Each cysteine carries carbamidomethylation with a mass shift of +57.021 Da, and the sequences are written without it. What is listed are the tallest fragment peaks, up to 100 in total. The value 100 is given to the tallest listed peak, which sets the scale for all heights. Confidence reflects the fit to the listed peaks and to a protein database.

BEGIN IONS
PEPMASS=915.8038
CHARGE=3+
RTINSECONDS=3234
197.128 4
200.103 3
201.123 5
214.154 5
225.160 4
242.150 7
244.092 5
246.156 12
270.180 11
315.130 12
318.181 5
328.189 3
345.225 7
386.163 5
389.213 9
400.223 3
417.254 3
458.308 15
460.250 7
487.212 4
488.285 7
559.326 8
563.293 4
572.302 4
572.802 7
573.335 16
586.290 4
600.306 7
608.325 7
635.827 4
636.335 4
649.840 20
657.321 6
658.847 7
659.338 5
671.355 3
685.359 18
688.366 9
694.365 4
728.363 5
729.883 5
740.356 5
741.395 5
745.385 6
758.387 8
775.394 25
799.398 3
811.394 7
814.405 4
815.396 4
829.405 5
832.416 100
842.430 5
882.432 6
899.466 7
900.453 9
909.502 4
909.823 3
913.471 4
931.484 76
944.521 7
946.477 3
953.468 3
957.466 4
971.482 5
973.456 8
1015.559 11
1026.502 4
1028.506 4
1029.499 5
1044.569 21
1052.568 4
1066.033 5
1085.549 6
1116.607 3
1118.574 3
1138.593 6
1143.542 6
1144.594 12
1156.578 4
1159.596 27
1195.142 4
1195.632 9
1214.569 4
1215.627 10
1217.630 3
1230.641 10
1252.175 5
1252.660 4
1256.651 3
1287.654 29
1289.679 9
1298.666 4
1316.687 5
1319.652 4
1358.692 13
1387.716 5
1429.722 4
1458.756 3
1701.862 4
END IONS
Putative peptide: VAVFAAGEKAAEATAAGADIVGSDDLVAR
Confidence: almost certain, 99%
Modified residues: none
Formula: C118H193N33O42
Monoisotopic mass: 2744.3981 Da
Error: -3.1 ppm
Bond coverage: 23 of 28
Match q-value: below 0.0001
Protein match: Large ribosomal subunit protein uL1 (rplA, Q0RRT5)
Residues: 74-102
Taxon: Frankia alni
Residues whose order the peaks leave open: V1-V3, G7-E8, K9-A10, A28-R29
Assignments: 246.16 -> y2+ | 345.23 -> y3+ | 458.31 -> y4+ | 573.34 -> y5+ | 688.37 -> y6+ | 775.39 -> y7+ | 832.42 -> y8+ | 931.48 -> y9+ | 1044.57 -> y10+ | 1159.60 -> y11+ | 1230.64 -> y12+ | 1287.65 -> y13+ | 1358.69 -> y14+ | 1429.72 -> y15+ | 270.18 -> b3+ | 417.25 -> b4+ | 488.29 -> b5+ | 559.33 -> b6+ | 745.39 -> b8+ | 944.52 -> b10+ | 1015.56 -> b11+ | 1144.59 -> b12+ | 572.80 -> b12++ | 1215.63 -> b13+ | 608.33 -> b13++ | 1316.69 -> b14+ | 658.85 -> b14++ | 1387.72 -> b15+ | 694.37 -> b15++ | 1458.76 -> b16+ | 729.88 -> b16++ | 758.39 -> b17++ | 1701.86 -> b19+ | 814.41 -> y8-H2O+ | 815.40 -> y8-NH3+ | 913.47 -> y9-H2O+ | 1156.58 -> y25-NH3++ | 1298.67 -> b14-H2O+ | 649.84 -> b14-H2O++ | 685.36 -> b15-H2O++ | 842.43 -> b19-H2O++ | 899.47 -> b20-NH3++ | 1116.61 -> a12+ | 200.10 -> internal-AAG | 244.09 -> internal-GAD | 315.13 -> internal-AGAD | 318.18 -> internal-AVF | 328.19 -> internal-DIV

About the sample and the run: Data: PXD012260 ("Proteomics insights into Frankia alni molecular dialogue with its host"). The sample was obtained from Frankia alni ACN14a. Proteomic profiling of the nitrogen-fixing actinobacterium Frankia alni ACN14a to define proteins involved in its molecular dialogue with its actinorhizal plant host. The sample: strain: ACN14a. Digestion: trypsin. Analysis was carried out on Q Exactive.